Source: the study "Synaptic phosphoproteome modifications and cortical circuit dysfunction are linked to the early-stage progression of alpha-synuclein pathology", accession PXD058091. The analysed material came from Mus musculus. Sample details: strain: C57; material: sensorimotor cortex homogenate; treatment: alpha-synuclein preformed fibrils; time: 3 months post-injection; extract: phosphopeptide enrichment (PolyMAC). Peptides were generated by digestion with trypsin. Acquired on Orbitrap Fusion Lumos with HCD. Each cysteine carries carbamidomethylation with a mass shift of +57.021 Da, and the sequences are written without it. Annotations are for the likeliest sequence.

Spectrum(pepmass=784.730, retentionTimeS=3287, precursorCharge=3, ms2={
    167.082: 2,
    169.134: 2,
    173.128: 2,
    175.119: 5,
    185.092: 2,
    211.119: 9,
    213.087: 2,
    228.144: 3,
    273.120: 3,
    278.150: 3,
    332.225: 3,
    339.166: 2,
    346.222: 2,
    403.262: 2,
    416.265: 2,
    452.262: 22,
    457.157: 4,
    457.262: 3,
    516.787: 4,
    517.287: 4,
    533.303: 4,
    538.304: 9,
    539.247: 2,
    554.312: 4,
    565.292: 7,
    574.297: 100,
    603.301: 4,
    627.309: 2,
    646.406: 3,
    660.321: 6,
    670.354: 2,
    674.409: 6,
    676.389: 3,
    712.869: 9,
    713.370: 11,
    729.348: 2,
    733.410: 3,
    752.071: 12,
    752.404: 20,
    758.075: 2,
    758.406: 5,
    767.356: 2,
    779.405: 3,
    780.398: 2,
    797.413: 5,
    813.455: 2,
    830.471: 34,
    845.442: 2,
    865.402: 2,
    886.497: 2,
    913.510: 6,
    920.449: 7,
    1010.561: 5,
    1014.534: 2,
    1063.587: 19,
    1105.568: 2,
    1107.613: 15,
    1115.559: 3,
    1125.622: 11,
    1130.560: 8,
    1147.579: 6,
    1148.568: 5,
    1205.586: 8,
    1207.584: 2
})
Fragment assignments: 574.297 b10++; 830.471 y8; 452.262 b8++; 752.404 parent-H3PO4+++ isotope; 1107.613 y11-H3PO4; 752.071 parent-H3PO4+++; 713.370 b13-H3PO4++ isotope; 712.869 b13-H3PO4++; 211.119 b2-NH3; 1205.586 y11; 1130.560 b10-NH3; 565.292 b10-H2O++; 913.510 y9-H3PO4; 1147.579 b10; 674.409 b6-NH3; 1010.561 y10-H3PO4; 175.119 y1; 457.157 int PDED; 517.287 b9++ isotope; 516.787 b9++; 554.312 y11-H3PO4++; 533.303 y5; 603.301 y11++; 457.262 y9-H3PO4++; 228.144 b2; 733.410 y7; 1014.534 b9-H2O; 886.497 b8-NH3; 185.092 int PS; 213.087 int PD; 167.082 int PS-H2O; 346.222 b6++; 813.455 y8-NH3
Match: ARPRPLPDEDPPT[+79.9663]PSIASLSR
Match confidence: near certain, 99%
Modified residues: phosphorylation on T13
Intensity explained: 73%
Backbone bonds with an ion: 9 of 20
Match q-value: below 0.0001
From protein: Gastrin/cholecystokinin type B receptor (Cckbr, P56481)
Protein positions: 421-441
Protein's organism: Mus musculus